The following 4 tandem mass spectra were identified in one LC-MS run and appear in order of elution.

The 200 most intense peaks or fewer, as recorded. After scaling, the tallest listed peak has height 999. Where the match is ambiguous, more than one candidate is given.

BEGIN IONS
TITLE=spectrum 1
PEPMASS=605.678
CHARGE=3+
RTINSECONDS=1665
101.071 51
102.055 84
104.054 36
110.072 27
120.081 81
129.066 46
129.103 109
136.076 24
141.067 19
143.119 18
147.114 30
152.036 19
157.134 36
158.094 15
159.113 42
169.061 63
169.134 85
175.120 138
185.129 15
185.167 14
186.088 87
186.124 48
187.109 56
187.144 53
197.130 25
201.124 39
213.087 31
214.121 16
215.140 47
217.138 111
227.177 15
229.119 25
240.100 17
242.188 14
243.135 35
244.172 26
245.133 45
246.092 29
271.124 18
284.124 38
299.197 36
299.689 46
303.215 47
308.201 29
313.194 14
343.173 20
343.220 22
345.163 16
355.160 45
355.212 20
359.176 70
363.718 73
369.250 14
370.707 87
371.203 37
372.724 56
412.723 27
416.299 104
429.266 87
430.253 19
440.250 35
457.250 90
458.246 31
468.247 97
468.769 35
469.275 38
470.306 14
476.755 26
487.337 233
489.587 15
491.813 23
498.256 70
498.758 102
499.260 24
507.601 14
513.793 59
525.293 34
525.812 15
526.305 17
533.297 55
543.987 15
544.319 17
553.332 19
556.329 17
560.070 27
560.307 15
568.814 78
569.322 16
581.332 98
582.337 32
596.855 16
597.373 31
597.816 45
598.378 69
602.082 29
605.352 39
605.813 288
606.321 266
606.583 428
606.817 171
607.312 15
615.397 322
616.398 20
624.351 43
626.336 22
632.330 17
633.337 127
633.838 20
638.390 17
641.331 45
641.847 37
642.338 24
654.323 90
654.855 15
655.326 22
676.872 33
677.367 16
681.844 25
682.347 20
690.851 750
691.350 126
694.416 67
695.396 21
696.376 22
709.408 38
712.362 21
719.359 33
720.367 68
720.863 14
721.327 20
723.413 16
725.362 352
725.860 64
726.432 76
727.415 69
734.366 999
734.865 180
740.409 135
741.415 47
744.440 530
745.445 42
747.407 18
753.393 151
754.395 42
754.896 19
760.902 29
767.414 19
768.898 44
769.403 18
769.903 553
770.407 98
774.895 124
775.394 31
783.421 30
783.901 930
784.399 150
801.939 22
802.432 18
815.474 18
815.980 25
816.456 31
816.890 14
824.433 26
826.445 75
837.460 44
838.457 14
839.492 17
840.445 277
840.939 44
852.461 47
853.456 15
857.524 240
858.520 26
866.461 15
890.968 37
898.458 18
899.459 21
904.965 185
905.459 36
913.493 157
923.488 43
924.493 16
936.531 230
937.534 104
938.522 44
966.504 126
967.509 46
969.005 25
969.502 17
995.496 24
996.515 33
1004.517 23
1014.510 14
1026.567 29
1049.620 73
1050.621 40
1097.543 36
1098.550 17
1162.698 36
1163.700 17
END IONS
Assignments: 101.071 imm(Q); 158.094 a(2)+; 169.061 b(2)-NH3+; 175.120 y(1)+; 186.088 b(2)+; 370.707 y(7)++; 468.769 y(9)++; 469.275 y(9)++ M+1; 543.987 y(16)+++; 544.319 y(16)+++ M+1; 638.390 y(12)++; 740.409 y(7)+; 741.415 y(7)+ M+1; 815.474 y(16)++; 815.980 y(16)++ M+1; 936.531 y(9)+; 937.534 y(9)+ M+1; 1049.620 y(10)+; 1050.621 y(10)+ M+1; 1162.698 y(11)+; 1163.700 y(11)+ M+1
Candidate: GQPDAALILPVPGKDAPR
Confidence in the match: probable, 90%
Not ruled out: -

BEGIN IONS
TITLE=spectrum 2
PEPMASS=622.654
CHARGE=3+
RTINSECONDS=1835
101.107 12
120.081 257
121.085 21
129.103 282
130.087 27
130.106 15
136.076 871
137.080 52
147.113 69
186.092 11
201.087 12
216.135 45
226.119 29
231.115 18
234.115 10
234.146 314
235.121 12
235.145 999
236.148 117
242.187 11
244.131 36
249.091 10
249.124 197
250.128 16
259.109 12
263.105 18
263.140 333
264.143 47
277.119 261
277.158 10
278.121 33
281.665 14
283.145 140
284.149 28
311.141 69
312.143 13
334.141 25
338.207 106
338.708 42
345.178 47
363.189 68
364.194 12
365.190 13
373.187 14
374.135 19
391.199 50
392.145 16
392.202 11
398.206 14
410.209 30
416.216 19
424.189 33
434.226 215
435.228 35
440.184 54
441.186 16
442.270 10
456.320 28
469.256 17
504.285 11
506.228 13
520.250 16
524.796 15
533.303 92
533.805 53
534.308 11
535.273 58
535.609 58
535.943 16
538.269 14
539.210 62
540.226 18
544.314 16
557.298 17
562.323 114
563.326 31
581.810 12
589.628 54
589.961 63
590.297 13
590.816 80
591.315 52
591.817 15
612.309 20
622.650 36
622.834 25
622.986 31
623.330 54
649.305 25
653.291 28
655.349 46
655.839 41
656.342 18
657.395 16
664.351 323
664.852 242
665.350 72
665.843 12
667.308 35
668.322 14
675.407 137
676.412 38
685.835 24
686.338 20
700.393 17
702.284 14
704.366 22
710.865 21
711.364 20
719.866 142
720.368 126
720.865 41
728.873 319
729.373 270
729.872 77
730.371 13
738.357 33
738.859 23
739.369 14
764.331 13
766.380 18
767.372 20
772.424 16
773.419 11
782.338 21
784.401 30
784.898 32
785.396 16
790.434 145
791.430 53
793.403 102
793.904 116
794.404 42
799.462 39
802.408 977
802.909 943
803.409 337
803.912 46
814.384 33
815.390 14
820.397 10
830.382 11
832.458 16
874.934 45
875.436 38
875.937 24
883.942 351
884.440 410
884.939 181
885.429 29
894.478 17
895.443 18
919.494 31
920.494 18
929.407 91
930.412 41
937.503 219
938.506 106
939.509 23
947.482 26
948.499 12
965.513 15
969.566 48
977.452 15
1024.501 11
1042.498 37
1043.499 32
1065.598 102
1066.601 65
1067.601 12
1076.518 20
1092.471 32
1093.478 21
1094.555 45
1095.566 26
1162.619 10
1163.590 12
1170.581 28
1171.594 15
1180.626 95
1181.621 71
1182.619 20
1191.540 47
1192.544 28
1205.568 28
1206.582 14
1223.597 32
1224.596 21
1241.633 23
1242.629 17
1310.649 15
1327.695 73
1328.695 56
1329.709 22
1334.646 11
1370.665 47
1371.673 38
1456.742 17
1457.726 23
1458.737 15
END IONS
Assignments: 101.107 imm(K); 120.081 imm(F); 121.085 imm(F) M+1; 129.103 y(1)-H2O+; 130.087 y(1)-NH3+; 130.106 y(1)-H2O+ M+1; 136.076 imm(Y); 137.080 imm(Y) M+1; 147.113 y(1)+; 201.087 int(AE); 216.135 y(2)-H2O+; 234.146 y(2)+; 235.145 a(2)+; 236.148 a(2)+ M+1; 242.187 int(LK); 244.131 int(DK); 263.105 int(FD); 263.140 b(2)+; 264.143 b(2)+ M+1; 281.665 y(5)++; 283.145 int(YF-CO); 284.149 int(YF-CO) M+1; 311.141 int(YF); 312.143 int(YF) M+1; 338.207 y(6)++; 338.708 y(6)++ M+1; 345.178 y(3)-H2O+; 363.189 y(3)+; 364.194 y(3)+ M+1; 374.135 int(EFD-H2O); 391.199 int(FDK); 392.145 int(EFD); 392.202 int(FDK) M+1; 410.209 b(3)+; 416.216 y(4)-H2O+; 424.189 int(FEF); 434.226 y(4)+; 435.228 y(4)+ M+1; 440.184 int(YFE); 441.186 int(YFE) M+1; 442.270 int(LKAE); 469.256 y(8)++; 504.285 int(KFDL); 506.228 int(DKFD); 533.303 y(9)++; 533.805 y(9)++ M+1; 534.308 y(9)++ M+2; 535.273 y(13)+++; 535.609 y(13)+++ M+1; 535.943 y(13)+++ M+2; 538.269 int(FDKF); 544.314 y(5)-H2O+; 562.323 y(5)+; 563.326 y(5)+ M+1; 581.810 y(10)-H2O++; 589.628 y(14)+++; 589.961 y(14)+++ M+1; 590.297 y(14)+++ M+2; 590.816 y(10)++; 591.315 y(10)++ M+1; 591.817 y(10)++ M+2; 622.650 precursor+++; 622.986 precursor+++ M+1; 655.349 y(11)-H2O++; 655.839 y(11)-NH3++; 656.342 y(11)-NH3++ M+1; 657.395 y(6)-H2O+; 664.351 y(11)++; 664.852 y(11)++ M+1; 665.350 y(11)++ M+2; 675.407 y(6)+; 676.412 y(6)+ M+1; 719.866 y(12)-H2O++; 720.368 y(12)-H2O++ M+1; 720.865 y(12)-H2O++ M+2; 728.873 y(12)++; 729.373 y(12)++ M+1; 729.872 y(12)++ M+2; 730.371 y(12)++ M+3; 772.424 y(7)-H2O+; 790.434 y(7)+; 791.430 y(7)+ M+1; 793.403 y(13)-H2O++; 793.904 y(13)-H2O++ M+1; 794.404 y(13)-H2O++ M+2; 802.408 y(13)++; 802.909 y(13)++ M+1; 803.409 y(13)++ M+2; 803.912 y(13)++ M+3; 874.934 y(14)-H2O++; 875.436 y(14)-H2O++ M+1; 875.937 y(14)-H2O++ M+2; 883.942 y(14)++; 884.440 y(14)++ M+1; 884.939 y(14)++ M+2; 919.494 y(8)-H2O+; 920.494 y(8)-H2O+ M+1; 937.503 y(8)+; 938.506 y(8)+ M+1; 939.509 y(8)+ M+2; 1065.598 y(9)+; 1066.601 y(9)+ M+1; 1067.601 y(9)+ M+2; 1076.518 b(8)+; 1162.619 y(10)-H2O+; 1163.590 y(10)-NH3+; 1180.626 y(10)+; 1181.621 y(10)+ M+1; 1182.619 y(10)+ M+2; 1191.540 b(9)+; 1192.544 b(9)+ M+1; 1327.695 y(11)+; 1328.695 y(11)+ M+1; 1329.709 y(11)+ M+2; 1456.742 y(12)+
Candidate: VYFEFDKFDLKAESK
Confidence in the match: secure, 99%
Not ruled out: -
Likely interfering peptide: FEGIVEDPLVK [z=2] - 277.119 b(2)+; 334.141 b(3)+; 456.320 y(4)+; 700.393 y(6)+; 799.462 y(7)+; 969.566 y(9)+

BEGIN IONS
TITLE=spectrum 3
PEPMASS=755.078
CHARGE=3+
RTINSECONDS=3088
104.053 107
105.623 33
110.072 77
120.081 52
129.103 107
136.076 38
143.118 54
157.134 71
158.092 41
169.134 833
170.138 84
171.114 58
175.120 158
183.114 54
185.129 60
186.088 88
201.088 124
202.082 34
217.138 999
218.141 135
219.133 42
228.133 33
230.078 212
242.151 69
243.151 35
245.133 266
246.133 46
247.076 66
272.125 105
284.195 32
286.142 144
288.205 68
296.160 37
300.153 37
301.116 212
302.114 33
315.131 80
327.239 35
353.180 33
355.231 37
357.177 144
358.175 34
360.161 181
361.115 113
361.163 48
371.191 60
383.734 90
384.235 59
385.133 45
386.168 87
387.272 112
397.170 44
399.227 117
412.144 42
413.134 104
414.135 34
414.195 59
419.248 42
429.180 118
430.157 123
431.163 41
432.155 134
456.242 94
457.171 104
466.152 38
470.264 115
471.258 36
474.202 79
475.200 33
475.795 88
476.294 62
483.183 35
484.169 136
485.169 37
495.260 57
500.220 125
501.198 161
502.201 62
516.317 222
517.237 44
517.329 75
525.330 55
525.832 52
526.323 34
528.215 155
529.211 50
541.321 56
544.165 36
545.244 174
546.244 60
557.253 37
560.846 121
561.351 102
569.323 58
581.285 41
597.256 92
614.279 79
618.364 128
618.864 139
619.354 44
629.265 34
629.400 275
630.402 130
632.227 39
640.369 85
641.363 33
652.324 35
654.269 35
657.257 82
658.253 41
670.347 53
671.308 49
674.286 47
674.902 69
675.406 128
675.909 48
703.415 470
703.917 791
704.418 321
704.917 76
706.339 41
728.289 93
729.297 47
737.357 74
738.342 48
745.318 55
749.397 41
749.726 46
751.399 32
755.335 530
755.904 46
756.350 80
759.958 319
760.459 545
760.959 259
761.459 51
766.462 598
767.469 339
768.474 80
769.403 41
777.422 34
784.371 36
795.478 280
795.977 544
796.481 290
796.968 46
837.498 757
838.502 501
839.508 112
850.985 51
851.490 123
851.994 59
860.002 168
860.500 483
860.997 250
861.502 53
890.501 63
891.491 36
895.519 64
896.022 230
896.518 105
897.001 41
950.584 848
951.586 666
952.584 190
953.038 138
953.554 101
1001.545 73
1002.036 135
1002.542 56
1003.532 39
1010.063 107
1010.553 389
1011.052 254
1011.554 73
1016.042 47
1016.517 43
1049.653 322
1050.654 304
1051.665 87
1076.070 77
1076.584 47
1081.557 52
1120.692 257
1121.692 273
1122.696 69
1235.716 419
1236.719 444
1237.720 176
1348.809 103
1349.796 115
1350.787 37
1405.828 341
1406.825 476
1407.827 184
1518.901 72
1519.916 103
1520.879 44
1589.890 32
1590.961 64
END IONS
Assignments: 104.053 imm(M); 110.072 imm(H); 143.118 int(LG-CO); 157.134 int(AL-CO); 158.092 y(1)-NH3+; 171.114 int(LG); 175.120 y(1)+; 185.129 int(AL); 186.088 int(NA); 201.088 int(AE); 202.082 int(DN-CO); 217.138 a(2)+; 218.141 a(2)+ M+1; 230.078 int(DN); 242.151 int(ALG); 245.133 b(2)+; 246.133 b(2)+ M+1; 247.076 int(MD); 272.125 int(AEA); 286.142 int(GLD); 288.205 y(2)+; 301.116 int(DNA); 315.131 int(NAE); 357.177 int(GLDA); 360.161 b(3)+; 361.163 b(3)+ M+1; 383.734 y(6)++; 384.235 y(6)++ M+1; 386.168 int(NAEA); 387.272 y(3)+; 399.227 int(LGLD); 419.248 y(7)++; 430.157 int(DNAE); 431.163 int(DNAE) M+1; 432.155 int(MDNA); 474.202 b(4)+; 475.795 y(8)++; 476.294 y(8)++ M+1; 516.317 y(4)+; 525.330 y(9)++; 525.832 y(9)++ M+1; 528.215 b(5)-NH3+; 545.244 b(5)+; 546.244 b(5)+ M+1; 560.846 y(10)++; 561.351 y(10)++ M+1; 618.364 y(11)++; 618.864 y(11)++ M+1; 629.400 y(5)+; 630.402 y(5)+ M+1; 657.257 b(6)-NH3+; 674.286 b(6)+; 674.902 y(12)++; 703.415 y(13)++; 703.917 y(13)++ M+1; 704.418 y(13)++ M+2; 704.917 y(13)++ M+3; 728.289 b(7)-NH3+; 729.297 b(7)-NH3+ M+1; 745.318 b(7)+; 749.397 precursor-NH3+++; 749.726 precursor-NH3+++ M+1; 759.958 y(14)++; 760.459 y(14)++ M+1; 760.959 y(14)++ M+2; 761.459 y(14)++ M+3; 766.462 y(6)+; 767.469 y(6)+ M+1; 768.474 y(6)+ M+2; 795.478 y(15)++; 837.498 y(7)+; 838.502 y(7)+ M+1; 839.508 y(7)+ M+2; 850.985 y(16)-H2O++; 851.490 y(16)-NH3++; 851.994 y(16)-NH3++ M+1; 860.002 y(16)++; 895.519 y(17)++; 950.584 y(8)+; 951.586 y(8)+ M+1; 952.584 y(8)+ M+2; 1001.545 y(19)-NH3++; 1010.063 y(19)++; 1049.653 y(9)+; 1050.654 y(9)+ M+1; 1051.665 y(9)+ M+2; 1120.692 y(10)+; 1121.692 y(10)+ M+1; 1122.696 y(10)+ M+2; 1235.716 y(11)+; 1236.719 y(11)+ M+1; 1237.720 y(11)+ M+2; 1348.809 y(12)+; 1405.828 y(13)+; 1406.825 y(13)+ M+1; 1407.827 y(13)+ M+2; 1518.901 y(14)+; 1519.916 y(14)+ M+1
Candidate: LMDNAEALGLDAVLAHIEVLR
Confidence in the match: secure, 99%
Not ruled out: -

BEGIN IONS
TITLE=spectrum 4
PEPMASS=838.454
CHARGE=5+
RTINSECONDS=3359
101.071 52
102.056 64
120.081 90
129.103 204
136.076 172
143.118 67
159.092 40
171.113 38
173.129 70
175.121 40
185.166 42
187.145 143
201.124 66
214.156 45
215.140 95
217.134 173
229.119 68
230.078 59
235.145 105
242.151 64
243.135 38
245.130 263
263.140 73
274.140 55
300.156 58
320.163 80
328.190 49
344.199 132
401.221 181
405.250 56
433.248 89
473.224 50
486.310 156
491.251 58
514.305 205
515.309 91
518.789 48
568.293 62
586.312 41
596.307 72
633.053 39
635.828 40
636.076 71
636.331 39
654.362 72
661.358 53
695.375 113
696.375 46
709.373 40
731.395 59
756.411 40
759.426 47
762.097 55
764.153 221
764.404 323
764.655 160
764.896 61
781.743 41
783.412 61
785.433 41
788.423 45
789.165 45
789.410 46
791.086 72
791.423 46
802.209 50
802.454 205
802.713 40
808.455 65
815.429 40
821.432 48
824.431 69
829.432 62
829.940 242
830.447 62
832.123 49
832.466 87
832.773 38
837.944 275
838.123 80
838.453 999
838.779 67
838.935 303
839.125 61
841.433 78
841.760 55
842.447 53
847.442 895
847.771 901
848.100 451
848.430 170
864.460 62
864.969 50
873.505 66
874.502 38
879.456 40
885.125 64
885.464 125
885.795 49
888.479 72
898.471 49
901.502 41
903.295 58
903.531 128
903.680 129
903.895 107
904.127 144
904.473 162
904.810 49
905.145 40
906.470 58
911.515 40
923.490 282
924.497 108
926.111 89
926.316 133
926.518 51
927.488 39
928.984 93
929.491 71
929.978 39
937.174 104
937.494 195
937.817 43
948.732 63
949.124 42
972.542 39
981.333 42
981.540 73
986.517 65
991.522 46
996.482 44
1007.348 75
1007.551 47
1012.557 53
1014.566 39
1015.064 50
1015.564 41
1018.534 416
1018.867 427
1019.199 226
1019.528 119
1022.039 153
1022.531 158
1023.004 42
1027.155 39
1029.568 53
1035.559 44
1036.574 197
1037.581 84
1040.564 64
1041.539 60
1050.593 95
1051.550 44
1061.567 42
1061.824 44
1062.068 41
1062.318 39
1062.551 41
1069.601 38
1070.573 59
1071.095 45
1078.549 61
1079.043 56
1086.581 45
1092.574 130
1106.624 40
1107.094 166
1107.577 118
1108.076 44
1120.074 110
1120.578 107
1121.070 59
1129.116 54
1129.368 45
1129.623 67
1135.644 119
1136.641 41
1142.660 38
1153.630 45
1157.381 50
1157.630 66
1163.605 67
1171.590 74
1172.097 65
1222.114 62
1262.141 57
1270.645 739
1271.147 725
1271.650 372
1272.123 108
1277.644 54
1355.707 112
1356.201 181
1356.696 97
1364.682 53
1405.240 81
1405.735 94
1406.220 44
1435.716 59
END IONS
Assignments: 102.056 imm(E); 120.081 imm(F); 136.076 imm(Y); 143.118 int(GI-CO); 159.092 imm(W); 171.113 int(GI); 175.121 y(1)+; 201.124 int(ID-CO); 215.140 int(LE-CO); 229.119 int(ID); 235.145 a(2)+; 243.135 int(LE); 245.130 b(2)-H2O+; 263.140 b(2)+; 300.156 int(EGL); 320.163 b(3)+; 328.190 int(VID); 344.199 int(VPF); 401.221 int(PFVG); 405.250 a(4)+; 433.248 b(4)+; 491.251 int(YVID); 514.305 int(PFVGL); 515.309 int(PFVGL) M+1; 596.307 b(5)+; 654.362 y(6)+; 695.375 b(6)+; 696.375 b(6)+ M+1; 783.412 y(7)+; 808.455 b(7)+; 838.453 precursor^5; 847.442 y(22)+++; 847.771 y(22)+++ M+1; 848.100 y(22)+++ M+2; 848.430 y(22)+++ M+3; 864.460 y(15)++; 864.969 y(15)++ M+1; 885.125 y(23)+++; 885.464 y(23)+++ M+1; 885.795 y(23)+++ M+2; 904.127 y(24)+++; 911.515 y(8)+; 923.490 b(8)+; 924.497 b(8)+ M+1; 928.984 y(16)++; 929.491 y(16)++ M+1; 937.174 y(25)+++; 1018.534 y(27)+++; 1018.867 y(27)+++ M+1; 1019.199 y(27)+++ M+2; 1019.528 y(27)+++ M+3; 1022.039 y(17)++; 1036.574 b(9)+; 1037.581 b(9)+ M+1; 1040.564 y(9)+; 1051.550 y(28)+++; 1078.549 y(18)++; 1079.043 y(18)++ M+1; 1107.094 y(19)++; 1135.644 b(10)+; 1136.641 b(10)+ M+1; 1153.630 y(10)+; 1171.590 y(20)++; 1172.097 y(20)++ M+1; 1222.114 y(21)++; 1262.141 y(22)-NH3++; 1270.645 y(22)++; 1271.147 y(22)++ M+1; 1271.650 y(22)++ M+2; 1355.707 y(24)++; 1356.201 y(24)++ M+1; 1356.696 y(24)++ M+2; 1405.240 y(25)++; 1405.735 y(25)++ M+1
Candidate: VYGIYVIDIVPFVGLPTEGLWESMKEVLEKEGHTALR
Confidence in the match: secure, 99%
Not ruled out: -
Likely interfering peptide: QIASNAGFEGSIVVER [z=2] - 242.151 b(2)+; 888.479 y(8)+; 1092.574 y(10)+; 1163.605 y(11)+; 1364.682 y(13)+; 1435.716 y(14)+

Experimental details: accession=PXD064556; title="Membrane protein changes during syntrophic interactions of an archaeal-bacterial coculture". Organisms in this study: Nitratidesulfovibrio vulgaris str. Hildenborough and Methanococcus maripaludis S2. Conditions of this sample: material: whole cells; medium: CCMA medium, anaerobic, 37 °C; time: stationary phase. Proteins were proteolysed with trypsin. Recorded with HCD fragmentation (instrument: Orbitrap Exploris 480).